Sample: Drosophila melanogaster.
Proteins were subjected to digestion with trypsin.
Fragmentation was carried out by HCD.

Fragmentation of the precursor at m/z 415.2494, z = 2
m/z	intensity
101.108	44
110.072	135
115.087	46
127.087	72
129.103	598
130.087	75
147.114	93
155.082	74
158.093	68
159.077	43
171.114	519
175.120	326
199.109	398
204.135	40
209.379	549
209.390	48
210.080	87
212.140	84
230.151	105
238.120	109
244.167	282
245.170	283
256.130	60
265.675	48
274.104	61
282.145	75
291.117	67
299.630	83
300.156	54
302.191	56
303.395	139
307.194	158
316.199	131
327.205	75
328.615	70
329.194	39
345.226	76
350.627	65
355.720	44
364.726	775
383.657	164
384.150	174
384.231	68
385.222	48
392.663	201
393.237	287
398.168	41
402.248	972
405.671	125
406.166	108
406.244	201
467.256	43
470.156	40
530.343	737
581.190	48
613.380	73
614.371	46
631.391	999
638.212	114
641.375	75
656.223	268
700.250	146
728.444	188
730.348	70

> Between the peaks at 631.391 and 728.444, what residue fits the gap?
The spacing of 97.053 matches proline (P), whose residue mass is 97.053.

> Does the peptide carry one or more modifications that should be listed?
Nope.

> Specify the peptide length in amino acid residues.
Peptide length = 8 residues.

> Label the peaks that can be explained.
m/z 631.391: y6+
m/z 402.248: y4+
m/z 364.726: y7++
m/z 530.343: y5+
m/z 171.114: a2+
m/z 199.109: b2+
m/z 175.120: y1+
m/z 406.244: precursor-H2O++
m/z 728.444: y7+
m/z 307.194: y6-H2O++
m/z 316.199: y6++
m/z 230.151: internal-TK
m/z 212.140: internal-TK-H2O
m/z 345.226: y3+
m/z 282.145: b3-H2O+
m/z 327.205: internal-PTK
m/z 613.380: y6-H2O+
m/z 158.093: y1-NH3+
m/z 300.156: b3+
m/z 385.222: y4-NH3+
m/z 265.675: y5++
m/z 355.720: y7-H2O++
m/z 101.108: immonium K

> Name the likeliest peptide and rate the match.
TPTKGGIR
P(correct): 99%

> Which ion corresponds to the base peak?
What appears at m/z 631.391 is y6+, namely the last 6 residues (TKGGIR), charge 1+.

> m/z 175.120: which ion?
The peak at m/z 175.120 is y1+: the last residue (R), charge 1+.